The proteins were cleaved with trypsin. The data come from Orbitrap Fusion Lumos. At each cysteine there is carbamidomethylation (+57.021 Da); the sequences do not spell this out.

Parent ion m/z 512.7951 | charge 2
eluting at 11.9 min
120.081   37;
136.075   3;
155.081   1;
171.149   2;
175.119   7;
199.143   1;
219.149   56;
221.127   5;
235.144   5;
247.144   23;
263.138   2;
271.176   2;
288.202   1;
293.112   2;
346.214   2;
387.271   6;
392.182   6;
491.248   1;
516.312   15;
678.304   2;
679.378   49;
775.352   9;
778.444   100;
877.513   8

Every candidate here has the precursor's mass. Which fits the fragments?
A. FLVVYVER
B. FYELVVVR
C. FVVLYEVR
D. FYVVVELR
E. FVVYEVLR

E (FVVYEVLR). Counting the matched b and y ions gives 2 for A, 2 for B, 6 for C, 4 for D and 9 for E.

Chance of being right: 99%
Assigned peaks: 778.444 y_6, 219.149 a_2, 679.378 y_5, 120.081 F immonium, 247.144 b_2, 516.312 y_4, 877.513 y_7, 175.119 y_1, 387.271 y_3, 392.182 internal-VYE, 235.144 internal-VY-CO, 136.075 Y immonium, 271.176 y_2-NH3, 346.214 b_3, 171.149 internal-VV-CO, 293.112 internal-YE, 263.138 internal-VY, 199.143 internal-VV, 288.202 y_2, 491.248 internal-VVYE